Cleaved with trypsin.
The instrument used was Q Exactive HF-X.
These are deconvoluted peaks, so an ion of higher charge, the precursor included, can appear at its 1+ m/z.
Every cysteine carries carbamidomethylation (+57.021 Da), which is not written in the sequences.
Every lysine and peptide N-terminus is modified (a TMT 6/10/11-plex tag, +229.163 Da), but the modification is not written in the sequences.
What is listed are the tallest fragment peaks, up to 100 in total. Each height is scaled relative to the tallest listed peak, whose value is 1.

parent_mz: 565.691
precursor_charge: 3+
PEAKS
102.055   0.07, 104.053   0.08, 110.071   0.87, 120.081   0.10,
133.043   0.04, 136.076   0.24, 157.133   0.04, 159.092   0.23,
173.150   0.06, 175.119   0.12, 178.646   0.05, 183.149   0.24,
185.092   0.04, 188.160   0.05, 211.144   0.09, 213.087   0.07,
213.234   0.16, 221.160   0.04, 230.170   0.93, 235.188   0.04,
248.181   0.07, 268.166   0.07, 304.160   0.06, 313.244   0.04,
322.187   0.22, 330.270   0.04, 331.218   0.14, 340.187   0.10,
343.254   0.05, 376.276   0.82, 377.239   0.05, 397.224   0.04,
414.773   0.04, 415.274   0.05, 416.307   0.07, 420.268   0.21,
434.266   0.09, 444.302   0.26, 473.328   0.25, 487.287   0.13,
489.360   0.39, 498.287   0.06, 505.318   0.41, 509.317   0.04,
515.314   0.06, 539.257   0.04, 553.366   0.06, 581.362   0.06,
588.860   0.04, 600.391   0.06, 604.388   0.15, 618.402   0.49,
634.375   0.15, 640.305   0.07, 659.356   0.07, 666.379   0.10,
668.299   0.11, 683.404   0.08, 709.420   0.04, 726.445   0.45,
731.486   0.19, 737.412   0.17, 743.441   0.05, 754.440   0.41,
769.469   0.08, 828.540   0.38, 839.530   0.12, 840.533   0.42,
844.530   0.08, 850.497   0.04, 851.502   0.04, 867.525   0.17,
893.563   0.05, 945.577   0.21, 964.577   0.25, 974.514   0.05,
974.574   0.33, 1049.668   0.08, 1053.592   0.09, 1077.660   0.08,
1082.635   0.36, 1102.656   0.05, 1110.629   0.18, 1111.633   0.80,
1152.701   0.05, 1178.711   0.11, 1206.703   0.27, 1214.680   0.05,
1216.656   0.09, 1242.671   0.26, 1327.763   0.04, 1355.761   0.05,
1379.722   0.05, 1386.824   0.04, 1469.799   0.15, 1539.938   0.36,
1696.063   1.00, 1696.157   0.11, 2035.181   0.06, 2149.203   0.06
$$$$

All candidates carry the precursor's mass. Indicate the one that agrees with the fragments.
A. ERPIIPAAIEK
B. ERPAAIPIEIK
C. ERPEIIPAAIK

Choice B, ERPAAIPIEIK. Series b and y, matched ions: 5 for A, 14 for B and 4 for C.

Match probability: 0.98
Peak annotations: [(376.276, "y1"), (489.360, "y2"), (618.402, "y3"), (731.486, "y4"), (828.540, "y5"), (414.773, "y5^2"), (515.314, "b2"), (683.404, "b4"), (754.440, "b5"), (867.525, "b6"), (434.266, "b6^2"), (964.577, "b7"), (1077.660, "b8"), (1206.703, "b9"), (600.391, "y3-H2O"), (498.287, "b2-NH3"), (666.379, "b4-NH3"), (737.412, "b5-NH3"), (850.497, "b6-NH3"), (331.218, "a1"), (726.445, "a5"), (839.530, "a6"), (1049.668, "a8"), (1178.711, "a9"), (340.187, "PIE internal"), (102.055, "immonium E"), (230.170, "cleaved tag")]